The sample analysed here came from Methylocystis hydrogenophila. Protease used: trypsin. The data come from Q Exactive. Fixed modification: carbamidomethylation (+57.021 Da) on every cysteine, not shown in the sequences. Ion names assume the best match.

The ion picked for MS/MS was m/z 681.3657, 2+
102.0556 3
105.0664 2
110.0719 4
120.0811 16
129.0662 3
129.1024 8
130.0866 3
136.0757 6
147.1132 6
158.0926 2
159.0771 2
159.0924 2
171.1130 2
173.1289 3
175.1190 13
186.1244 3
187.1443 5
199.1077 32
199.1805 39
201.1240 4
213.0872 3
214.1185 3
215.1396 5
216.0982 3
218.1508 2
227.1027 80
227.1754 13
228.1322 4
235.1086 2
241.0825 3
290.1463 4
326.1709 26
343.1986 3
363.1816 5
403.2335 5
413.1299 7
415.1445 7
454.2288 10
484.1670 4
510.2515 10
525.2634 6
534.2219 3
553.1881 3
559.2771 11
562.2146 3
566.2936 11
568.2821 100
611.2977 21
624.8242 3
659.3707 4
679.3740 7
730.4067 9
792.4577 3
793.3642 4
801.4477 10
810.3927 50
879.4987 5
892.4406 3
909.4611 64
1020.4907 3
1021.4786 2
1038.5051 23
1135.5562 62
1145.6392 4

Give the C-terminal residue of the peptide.
R = arginine.

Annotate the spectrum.
imm(E) 102.0556 | imm(F) 120.0811 | y1-NH3 158.0926 | y1 175.1190 | internal PE-CO 199.1077 | a2 199.1805 | internal PE 227.1027 | b2 227.1754 | internal VQ 228.1322 | internal PEV 326.1709 | y3 363.1816 | internal PEVQ 454.2288 | y4 510.2515 | internal PEVQA 525.2634 | y10-H2O²⁺ 559.2771 | y10²⁺ 568.2821 | y5 611.2977 | y11²⁺ 624.8242 | y7-NH3 793.3642 | y7 810.3927 | y8-NH3 892.4406 | y8 909.4611 | y9-H2O 1020.4907 | y9-NH3 1021.4786 | y9 1038.5051 | y10 1135.5562

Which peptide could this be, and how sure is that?
LLPEVQATFGMR
Certainty: confident
Close rivals: none found

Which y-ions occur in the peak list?
y1, y3, y4, y5, y7, y8, y9, y10 and y11.

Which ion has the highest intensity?
Identity of m/z 568.2821: y10²⁺ - the last 10 residues (PEVQATFGMR), charge 2+.

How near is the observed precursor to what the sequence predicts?
Theoretical m/z 681.3659; mass error -0.3 ppm.

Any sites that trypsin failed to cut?
Zero.